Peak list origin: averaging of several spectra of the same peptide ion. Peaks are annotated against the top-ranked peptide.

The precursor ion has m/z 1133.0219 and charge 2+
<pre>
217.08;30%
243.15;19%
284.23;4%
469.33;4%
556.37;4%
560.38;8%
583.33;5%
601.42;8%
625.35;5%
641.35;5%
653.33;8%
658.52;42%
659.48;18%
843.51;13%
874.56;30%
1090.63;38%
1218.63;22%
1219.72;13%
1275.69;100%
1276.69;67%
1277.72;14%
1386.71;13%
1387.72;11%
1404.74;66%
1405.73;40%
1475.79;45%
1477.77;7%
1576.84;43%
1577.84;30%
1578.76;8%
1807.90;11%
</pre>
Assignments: [(601.42, "y5"), (658.52, "y6"), (874.56, "y8"), (1218.63, "y12"), (1275.69, "y13"), (1404.74, "y14"), (1475.79, "y15"), (1576.84, "y16"), (217.08, "b2"), (560.38, "b5"), (583.33, "y5-H2O"), (641.35, "y6-NH3"), (1386.71, "y14-H2O"), (843.51, "b8-H2O"), (659.48, "y6 iso1"), (1219.72, "y12 iso1"), (1276.69, "y13 iso1"), (1405.73, "y14 iso1"), (1577.84, "y16 iso1")]
Plausible peptides:
#1 SELETETAEGESGASEGLALER, probability 90%
PTMs: none
Molecular formula: C91H149N25O42
Share of listed intensity explained: 82%
Bonds covered: 10 of 21

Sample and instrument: Sample from Zea mays. Note that fragmentation was by HCD. Fragment masses are of low resolution, good to about 0.5 m/z.